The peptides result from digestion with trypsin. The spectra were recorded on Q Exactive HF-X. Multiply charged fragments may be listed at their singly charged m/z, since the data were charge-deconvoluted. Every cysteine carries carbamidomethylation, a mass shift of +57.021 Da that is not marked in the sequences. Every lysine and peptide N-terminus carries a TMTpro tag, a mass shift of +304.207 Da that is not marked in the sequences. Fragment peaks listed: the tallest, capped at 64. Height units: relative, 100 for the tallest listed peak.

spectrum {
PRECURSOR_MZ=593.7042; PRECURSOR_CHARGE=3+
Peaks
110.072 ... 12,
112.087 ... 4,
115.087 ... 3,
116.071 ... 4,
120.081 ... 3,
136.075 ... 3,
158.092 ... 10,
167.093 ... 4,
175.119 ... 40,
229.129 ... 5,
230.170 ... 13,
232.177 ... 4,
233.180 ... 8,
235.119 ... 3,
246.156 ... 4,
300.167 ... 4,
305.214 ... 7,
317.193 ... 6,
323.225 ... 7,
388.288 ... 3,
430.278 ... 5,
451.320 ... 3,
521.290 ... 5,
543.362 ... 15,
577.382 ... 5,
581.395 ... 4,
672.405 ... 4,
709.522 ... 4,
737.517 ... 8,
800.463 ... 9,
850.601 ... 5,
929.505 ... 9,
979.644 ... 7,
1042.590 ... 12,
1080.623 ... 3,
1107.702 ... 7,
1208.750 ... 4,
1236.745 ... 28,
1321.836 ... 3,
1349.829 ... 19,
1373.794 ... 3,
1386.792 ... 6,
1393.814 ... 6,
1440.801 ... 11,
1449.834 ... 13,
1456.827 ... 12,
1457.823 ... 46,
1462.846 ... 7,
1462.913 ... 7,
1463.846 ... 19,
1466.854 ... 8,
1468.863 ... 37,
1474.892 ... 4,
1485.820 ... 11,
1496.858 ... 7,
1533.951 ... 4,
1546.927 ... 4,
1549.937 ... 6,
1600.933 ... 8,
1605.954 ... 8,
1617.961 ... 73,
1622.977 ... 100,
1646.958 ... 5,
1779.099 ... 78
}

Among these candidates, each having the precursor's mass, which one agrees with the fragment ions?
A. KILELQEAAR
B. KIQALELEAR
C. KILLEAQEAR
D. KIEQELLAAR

Candidate D. Count of matched b and y ions: 9 for A, 7 for B, 7 for C and 17 for D.

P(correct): 99%
Peaks accounted for: 112.087: immonium R-NH3; 158.092: y1-NH3; 175.119: y1; 229.129: y2-NH3; 246.156: y2; 300.167: y3-NH3; 305.214: cleaved tag; 317.193: y3; 430.278: y4; 543.362: y5; 672.405: y6; 709.522: a1; 737.517: b1; 800.463: y7; 850.601: b2; 929.505: y8; 979.644: b3; 1042.590: y9; 1107.702: b4; 1208.750: a5; 1236.745: b5; 1321.836: a6; 1349.829: b6; 1462.913: b7; 1533.951: b8; 1779.099: precursor